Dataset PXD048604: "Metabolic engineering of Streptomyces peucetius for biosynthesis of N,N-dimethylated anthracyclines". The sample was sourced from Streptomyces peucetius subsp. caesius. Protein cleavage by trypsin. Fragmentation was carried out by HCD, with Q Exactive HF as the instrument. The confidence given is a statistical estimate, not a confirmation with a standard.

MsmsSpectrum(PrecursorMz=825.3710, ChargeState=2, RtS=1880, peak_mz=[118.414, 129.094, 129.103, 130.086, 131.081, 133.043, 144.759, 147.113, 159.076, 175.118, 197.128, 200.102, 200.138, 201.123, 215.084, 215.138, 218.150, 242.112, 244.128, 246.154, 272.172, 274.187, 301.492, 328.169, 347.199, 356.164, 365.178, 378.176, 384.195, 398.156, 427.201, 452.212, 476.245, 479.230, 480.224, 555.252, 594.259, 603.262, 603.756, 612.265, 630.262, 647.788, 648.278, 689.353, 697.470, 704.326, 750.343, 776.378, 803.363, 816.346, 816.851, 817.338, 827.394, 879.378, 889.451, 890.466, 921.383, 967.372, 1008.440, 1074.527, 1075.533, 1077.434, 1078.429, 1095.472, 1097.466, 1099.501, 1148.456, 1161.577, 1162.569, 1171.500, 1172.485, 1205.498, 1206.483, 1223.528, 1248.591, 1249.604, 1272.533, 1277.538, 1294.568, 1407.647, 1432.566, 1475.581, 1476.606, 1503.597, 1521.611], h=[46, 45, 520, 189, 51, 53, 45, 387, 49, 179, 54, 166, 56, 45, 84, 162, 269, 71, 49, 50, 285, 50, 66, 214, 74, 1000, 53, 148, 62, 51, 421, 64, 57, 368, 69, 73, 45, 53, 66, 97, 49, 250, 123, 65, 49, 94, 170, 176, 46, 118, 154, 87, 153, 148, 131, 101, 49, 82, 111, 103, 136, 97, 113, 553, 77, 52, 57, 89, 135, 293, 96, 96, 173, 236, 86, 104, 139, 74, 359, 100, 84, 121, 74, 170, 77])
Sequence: C(+39.99)VIAQSEERDTC(+57.02)AK, probability 75% or other, probability 25%
Precursor neutral mass: 1648.727 Da
Identified fragments:
y1-18	129.103
y1-17	130.086
imm(C(cam))	133.043
y1	147.113
int(AQ)	200.102
y2-18	200.138
y2-17	201.123
a2	215.084
y2	218.150
a3	328.169
b3	356.164
y3	378.176
b4	427.201
y4	479.230
b5	555.252
y5	594.259
y10-18^2	603.262
y10-17^2	603.756
y10^2	612.265
y11^2	647.788
y12^2	704.326
y6	750.343
parent-18^2	816.346
parent-17^2	816.851
y8	1008.440
y9-17	1078.429
y9	1095.472
b10	1171.500
y10-18	1205.498
y10-17	1206.483
y10	1223.528
b11	1272.533
y11-17	1277.538
y11	1294.568
y12	1407.647
b12	1432.566
b13	1503.597